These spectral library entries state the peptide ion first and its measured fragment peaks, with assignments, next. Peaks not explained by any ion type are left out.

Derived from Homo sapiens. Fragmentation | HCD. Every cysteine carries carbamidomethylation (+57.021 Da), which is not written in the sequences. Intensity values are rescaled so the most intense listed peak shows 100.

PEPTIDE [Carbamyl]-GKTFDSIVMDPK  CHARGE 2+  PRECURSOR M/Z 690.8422
> 101.108 2 = immonium K
> 104.053 2 = immonium M
> 120.081 11 = immonium F
> 129.102 41 = y1-H2O
> 130.086 3 = y1-NH3
> 147.113 13 = y1
> 185.165 4 = int IV-CO
> 201.123 3 = int SI
> 212.102 2 = b2-NH3
> 213.159 1 = int IV
> 226.154 17 = y2-H2O
> 227.138 1 = y2-NH3
> 229.130 4 = b2
> 244.165 100 = y2
> 312.162 2 = b3-H2O
> 316.151 1 = int DSI
> 330.176 3 = b3
> 346.142 2 = int VMD
> 359.193 2 = y3
> 377.218 2 = int KTF
> 451.185 2 = int TFDS
> 477.248 1 = b4
> 490.232 2 = y4
> 589.302 2 = y5
> 592.272 2 = b5
> 789.408 1 = y7
> 904.446 2 = y8
> 1051.507 2 = y9
> 1152.559 2 = y10
Certainty: 99%

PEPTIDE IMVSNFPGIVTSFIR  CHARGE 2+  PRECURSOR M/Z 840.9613
> 120.081 18 = immonium F
> 169.097 2 = int VS-H2O
> 173.129 4 = int VT-CO
> 175.119 8 = y1
> 183.112 5 = int VT-H2O
> 187.107 4 = int VS
> 201.123 5 = int VT
> 202.082 7 = int SN
> 213.160 2 = int IV
> 217.136 35 = a2
> 245.132 35 = b2
> 261.158 4 = int FI
> 268.165 4 = int PGI
> 283.139 4 = int VSN-H2O
> 288.202 2 = y2
> 301.149 5 = int VSN
> 344.197 6 = b3
> 349.150 6 = int SNF
> 448.217 2 = int VSNF
> 522.299 2 = y4
> 623.348 6 = y5
> 692.341 6 = b6
> 722.419 11 = y6
> 892.523 7 = y8
> 989.575 100 = y9
> 1136.648 16 = y10
> 1250.698 11 = y11
> 1337.721 24 = y12
> 1436.789 9 = y13
Certainty: 99%

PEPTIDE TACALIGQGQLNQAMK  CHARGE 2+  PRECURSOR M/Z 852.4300
> 129.103 41 = y1-H2O
> 133.043 33 = immonium C(cam)
> 147.113 33 = y1
> 173.092 7 = b2
> 333.122 17 = b3
> 345.159 27 = int CAL
> 386.149 20 = b4-H2O
> 404.159 23 = b4
> 499.233 26 = b5-H2O
> 517.239 32 = b5
> 591.293 18 = y5
> 872.413 33 = b9
> 889.455 31 = y8
> 1017.519 8 = y9
> 1057.510 9 = y10-NH3
> 1074.541 100 = y10
> 1170.614 9 = y11-NH3
> 1187.615 47 = y11
> 1300.696 20 = y12
Certainty: 99%